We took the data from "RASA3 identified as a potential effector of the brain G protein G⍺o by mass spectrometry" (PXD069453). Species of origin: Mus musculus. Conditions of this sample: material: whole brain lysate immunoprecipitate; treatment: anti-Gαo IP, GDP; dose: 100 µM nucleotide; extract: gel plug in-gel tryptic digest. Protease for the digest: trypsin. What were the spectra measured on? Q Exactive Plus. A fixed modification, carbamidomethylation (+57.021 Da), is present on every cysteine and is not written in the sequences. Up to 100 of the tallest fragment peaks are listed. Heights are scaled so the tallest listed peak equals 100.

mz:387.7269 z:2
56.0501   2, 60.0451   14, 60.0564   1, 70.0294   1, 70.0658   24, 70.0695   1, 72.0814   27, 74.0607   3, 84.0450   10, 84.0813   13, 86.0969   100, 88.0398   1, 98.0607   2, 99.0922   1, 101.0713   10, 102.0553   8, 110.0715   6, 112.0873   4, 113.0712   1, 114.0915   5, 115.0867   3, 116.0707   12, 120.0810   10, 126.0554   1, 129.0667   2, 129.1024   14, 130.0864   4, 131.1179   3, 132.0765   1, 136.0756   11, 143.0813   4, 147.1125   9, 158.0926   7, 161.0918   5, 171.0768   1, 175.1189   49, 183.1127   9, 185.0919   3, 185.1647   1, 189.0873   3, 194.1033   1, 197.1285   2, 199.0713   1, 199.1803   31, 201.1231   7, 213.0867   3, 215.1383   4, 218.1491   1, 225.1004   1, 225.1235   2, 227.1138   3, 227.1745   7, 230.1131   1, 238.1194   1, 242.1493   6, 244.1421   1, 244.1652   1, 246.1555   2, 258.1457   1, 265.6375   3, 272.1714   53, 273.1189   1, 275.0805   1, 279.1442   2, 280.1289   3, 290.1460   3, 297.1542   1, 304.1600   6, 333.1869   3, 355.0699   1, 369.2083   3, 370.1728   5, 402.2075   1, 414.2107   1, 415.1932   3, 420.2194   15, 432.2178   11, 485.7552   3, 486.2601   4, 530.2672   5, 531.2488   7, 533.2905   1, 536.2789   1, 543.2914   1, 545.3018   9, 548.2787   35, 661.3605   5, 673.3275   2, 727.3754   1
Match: LLQSSAR
Reliability: 99%
Modified residues: none
Elemental formula: C32H59N11O11
Monoisotopic mass: 773.4396 Da
Precursor error: -0.4 ppm
Matched intensity: 48%
Bond coverage: 6 of 6
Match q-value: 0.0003
Observed mass: 773.439 Da
What each peak is:
86.0969  imm. L/I
175.1189  y1
548.2787  y5
199.1803  a2
420.2194  y4
60.0451  imm. S
84.0450  imm. Q-NH3
101.0713  imm. Q
531.2488  y5-NH3
227.1745  b2
158.0926  y1-NH3
242.1493  int. LQ
530.2672  y5-H2O
661.3605  y6
112.0873  imm. R-NH3
333.1869  y3
265.6375  y5-H2O++
246.1555  y2
402.2075  y4-H2O